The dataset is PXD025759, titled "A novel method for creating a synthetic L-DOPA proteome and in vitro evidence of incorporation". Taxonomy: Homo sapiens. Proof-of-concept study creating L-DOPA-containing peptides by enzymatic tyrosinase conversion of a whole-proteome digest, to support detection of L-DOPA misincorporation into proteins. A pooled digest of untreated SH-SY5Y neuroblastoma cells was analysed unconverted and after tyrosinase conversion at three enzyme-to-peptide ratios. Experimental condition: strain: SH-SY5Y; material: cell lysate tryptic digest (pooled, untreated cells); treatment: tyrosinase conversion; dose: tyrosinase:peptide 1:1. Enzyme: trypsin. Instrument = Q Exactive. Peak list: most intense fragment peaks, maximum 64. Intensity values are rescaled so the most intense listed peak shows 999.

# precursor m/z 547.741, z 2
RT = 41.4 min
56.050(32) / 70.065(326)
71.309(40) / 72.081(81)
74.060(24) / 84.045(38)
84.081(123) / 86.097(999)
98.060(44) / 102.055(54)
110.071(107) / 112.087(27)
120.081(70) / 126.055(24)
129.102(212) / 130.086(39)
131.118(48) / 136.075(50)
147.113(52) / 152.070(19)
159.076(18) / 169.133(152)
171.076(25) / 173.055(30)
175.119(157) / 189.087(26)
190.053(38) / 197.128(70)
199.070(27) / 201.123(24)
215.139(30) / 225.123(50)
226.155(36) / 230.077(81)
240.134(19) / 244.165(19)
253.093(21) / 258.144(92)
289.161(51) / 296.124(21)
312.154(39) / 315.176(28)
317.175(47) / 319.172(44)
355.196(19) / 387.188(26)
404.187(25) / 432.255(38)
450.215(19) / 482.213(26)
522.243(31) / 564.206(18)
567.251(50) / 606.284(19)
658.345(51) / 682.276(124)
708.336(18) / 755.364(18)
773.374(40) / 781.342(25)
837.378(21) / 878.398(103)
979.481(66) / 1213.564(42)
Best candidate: ESPVDYDGGR - 99%
Calculated monoisotopic mass: 1093.4676 Da
Cleavages seen: 7 of 9
Protein's organism: Homo sapiens
Observed mass: 1093.467 Da
Assigned peaks:
56.050(32) unknown / 70.065(326) immonium P
71.309(40) unknown / 72.081(81) immonium V
74.060(24) unknown / 84.045(38) immonium E-H2O
84.081(123) unknown / 86.097(999) unknown
98.060(44) unknown / 102.055(54) a1
110.071(107) unknown / 112.087(27) immonium R-NH3
120.081(70) unknown / 126.055(24) unknown
129.102(212) unknown / 130.086(39) unknown
131.118(48) unknown / 136.075(50) immonium Y
147.113(52) unknown / 152.070(19) unknown
159.076(18) unknown / 169.133(152) unknown
171.076(25) unknown / 173.055(30) unknown
175.119(157) y1 / 189.087(26) a2
190.053(38) unknown / 197.128(70) unknown
199.070(27) b2-H2O / 201.123(24) unknown
215.139(30) unknown / 225.123(50) unknown
226.155(36) unknown / 230.077(81) int. DGG
240.134(19) unknown / 244.165(19) unknown
253.093(21) unknown / 258.144(92) unknown
289.161(51) y3 / 296.124(21) b3-H2O
312.154(39) int. PVD / 315.176(28) unknown
317.175(47) unknown / 319.172(44) unknown
355.196(19) unknown / 387.188(26) unknown
404.187(25) y4 / 432.255(38) unknown
450.215(19) unknown / 482.213(26) unknown
522.243(31) unknown / 564.206(18) unknown
567.251(50) y5 / 606.284(19) unknown
658.345(51) unknown / 682.276(124) y6
708.336(18) unknown / 755.364(18) unknown
773.374(40) unknown / 781.342(25) y7
837.378(21) unknown / 878.398(103) y8
979.481(66) unknown / 1213.564(42) unknown